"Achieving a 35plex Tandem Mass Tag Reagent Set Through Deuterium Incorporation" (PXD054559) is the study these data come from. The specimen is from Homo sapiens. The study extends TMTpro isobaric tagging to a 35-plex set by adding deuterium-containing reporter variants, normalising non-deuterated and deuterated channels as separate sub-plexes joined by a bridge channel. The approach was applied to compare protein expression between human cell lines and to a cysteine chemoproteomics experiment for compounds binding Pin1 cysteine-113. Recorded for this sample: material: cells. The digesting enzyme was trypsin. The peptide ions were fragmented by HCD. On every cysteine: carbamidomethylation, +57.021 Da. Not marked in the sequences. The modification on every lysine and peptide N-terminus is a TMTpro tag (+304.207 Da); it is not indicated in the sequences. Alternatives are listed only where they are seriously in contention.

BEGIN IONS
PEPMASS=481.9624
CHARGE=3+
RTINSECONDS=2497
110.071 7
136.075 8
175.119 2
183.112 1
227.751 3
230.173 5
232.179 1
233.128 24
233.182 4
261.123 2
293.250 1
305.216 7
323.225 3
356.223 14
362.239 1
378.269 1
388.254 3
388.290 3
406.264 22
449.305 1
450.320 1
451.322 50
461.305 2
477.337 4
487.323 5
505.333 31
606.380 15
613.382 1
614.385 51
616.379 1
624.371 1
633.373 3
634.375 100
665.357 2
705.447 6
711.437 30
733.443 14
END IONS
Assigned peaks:
451.322  y1+ +K
614.385  y2+ +Y
711.437  y3+ +P
356.223  y3++
406.264  b1+ +T
505.333  b2+ +V
634.375  b3+ +E
733.443  b4+ +V
487.323  b2-H2O+
378.269  a1+
477.337  a2+
606.380  a3+
705.447  a4+
233.128  internal PY-CO
261.123  internal PY
136.075  Y immonium
305.216  intact tag
Top hit: TVEVPYK 0.98
Modified residues: only the fixed ones
Formula: C55[13C]14H112N10[15N]4O18
Monoisotopic mass: 1442.8630 Da
Share of listed intensity explained: 89%
Cleavages seen: 6 of 6
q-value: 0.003
Residues whose order the peaks leave open: none